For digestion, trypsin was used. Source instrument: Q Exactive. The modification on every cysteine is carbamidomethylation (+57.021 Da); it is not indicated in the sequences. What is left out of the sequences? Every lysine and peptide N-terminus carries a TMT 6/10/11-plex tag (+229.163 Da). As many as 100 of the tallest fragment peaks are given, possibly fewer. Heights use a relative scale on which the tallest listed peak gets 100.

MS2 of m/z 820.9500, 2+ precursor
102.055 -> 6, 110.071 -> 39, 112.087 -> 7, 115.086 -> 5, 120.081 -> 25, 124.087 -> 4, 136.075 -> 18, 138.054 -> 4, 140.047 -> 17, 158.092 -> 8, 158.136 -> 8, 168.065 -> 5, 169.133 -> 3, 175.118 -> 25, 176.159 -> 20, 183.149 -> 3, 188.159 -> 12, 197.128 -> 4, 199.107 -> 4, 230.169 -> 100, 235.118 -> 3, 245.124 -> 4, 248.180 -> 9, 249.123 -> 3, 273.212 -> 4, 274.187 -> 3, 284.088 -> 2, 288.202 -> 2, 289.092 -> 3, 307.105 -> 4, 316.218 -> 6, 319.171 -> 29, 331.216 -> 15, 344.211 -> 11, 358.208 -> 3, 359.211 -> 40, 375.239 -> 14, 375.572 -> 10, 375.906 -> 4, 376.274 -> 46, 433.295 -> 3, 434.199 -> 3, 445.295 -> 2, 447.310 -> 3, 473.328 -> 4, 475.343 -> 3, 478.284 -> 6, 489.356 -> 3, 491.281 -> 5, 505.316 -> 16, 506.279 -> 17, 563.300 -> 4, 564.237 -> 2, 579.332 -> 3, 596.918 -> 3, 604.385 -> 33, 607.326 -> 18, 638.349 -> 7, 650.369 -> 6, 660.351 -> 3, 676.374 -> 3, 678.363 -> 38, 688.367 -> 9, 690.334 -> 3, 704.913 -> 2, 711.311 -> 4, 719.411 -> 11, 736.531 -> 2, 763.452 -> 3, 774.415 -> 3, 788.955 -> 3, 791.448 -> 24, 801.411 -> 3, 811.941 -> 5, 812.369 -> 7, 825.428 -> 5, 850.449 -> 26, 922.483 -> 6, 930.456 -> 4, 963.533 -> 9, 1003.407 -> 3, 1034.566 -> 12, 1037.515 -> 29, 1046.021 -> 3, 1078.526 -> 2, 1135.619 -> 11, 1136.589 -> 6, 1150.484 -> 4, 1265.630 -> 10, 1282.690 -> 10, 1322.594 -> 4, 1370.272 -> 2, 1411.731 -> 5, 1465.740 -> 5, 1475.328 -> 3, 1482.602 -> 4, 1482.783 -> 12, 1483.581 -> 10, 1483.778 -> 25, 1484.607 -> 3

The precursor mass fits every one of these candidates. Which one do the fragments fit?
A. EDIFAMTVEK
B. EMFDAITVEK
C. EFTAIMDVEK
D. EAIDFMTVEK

(C)

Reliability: 99%
Fragment annotation: y1 376.274, y2 505.316, y3 604.385, y4 719.411, y5 850.449, y6 963.533, y7 1034.566, y8 1135.619, y9 1282.690, b1 359.211, b2 506.279, b3 607.326, b4 678.363, b5 791.448, b6 922.483, b7 1037.515, b8 1136.589, b9 1265.630, b4-H2O 660.351, a1 331.216, a2 478.284, a3 579.332, a4 650.369, a5 763.452, prec-H2O++ 811.941, int. FT 249.123, Imm-E 102.055, Imm-F 120.081, tag ion 230.169